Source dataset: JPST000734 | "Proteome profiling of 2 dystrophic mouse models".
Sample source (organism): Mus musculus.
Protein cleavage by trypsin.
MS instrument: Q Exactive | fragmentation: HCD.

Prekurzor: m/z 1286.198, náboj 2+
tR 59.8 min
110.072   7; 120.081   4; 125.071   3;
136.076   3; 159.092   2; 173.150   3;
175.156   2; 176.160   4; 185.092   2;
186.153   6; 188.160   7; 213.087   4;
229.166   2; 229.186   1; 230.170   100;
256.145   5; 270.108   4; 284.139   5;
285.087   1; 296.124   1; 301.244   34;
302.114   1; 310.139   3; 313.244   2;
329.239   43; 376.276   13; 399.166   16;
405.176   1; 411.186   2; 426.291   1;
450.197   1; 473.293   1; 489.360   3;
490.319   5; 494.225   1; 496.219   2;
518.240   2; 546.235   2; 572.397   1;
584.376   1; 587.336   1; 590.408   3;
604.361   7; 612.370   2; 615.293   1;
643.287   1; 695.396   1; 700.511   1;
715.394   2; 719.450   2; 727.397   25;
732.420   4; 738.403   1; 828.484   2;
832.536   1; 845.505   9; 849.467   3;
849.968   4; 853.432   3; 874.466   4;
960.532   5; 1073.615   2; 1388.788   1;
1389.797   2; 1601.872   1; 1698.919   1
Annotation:
120.081: immonium F
159.092: immonium W
185.092: int(PD-CO)
213.087: int(PD)
230.170: cleaved tag
256.145: int(PW-CO)
284.139: int(PW)
301.244: a1
302.114: int(WD)
310.139: int(PPD)
329.239: b1
376.276: y1
399.166: int(PWD)
411.186: int(PPDT)
426.291: b2
473.293: y2-NH3
490.319: y2
546.235: int(PWDF)
584.376: a3
587.336: y3-NH3
604.361: y3
612.370: b3
643.287: int(PWDFP)
715.394: y4-NH3
727.397: b4
732.420: y4
828.484: y5-NH3
845.505: y5
849.467: y13++
849.968: y13++ M+1
874.466: b5
960.532: y6
1073.615: y7
1388.788: y10
1389.797: y10 M+1
Best match: (+229.16)-VPWDFPPDTTLLDLQNNK(+229.16)
Estimated confidence: 99%
Modifications: a TMT 6/10/11-plex tag on the N-terminus and a TMT 6/10/11-plex tag on K18 | Formula: C113[13C]8H185N25[15N]2O34 | Bonds covered: 13 of 17 | Protein's organism: Mus musculus | Measured neutral mass: 2570.381 Da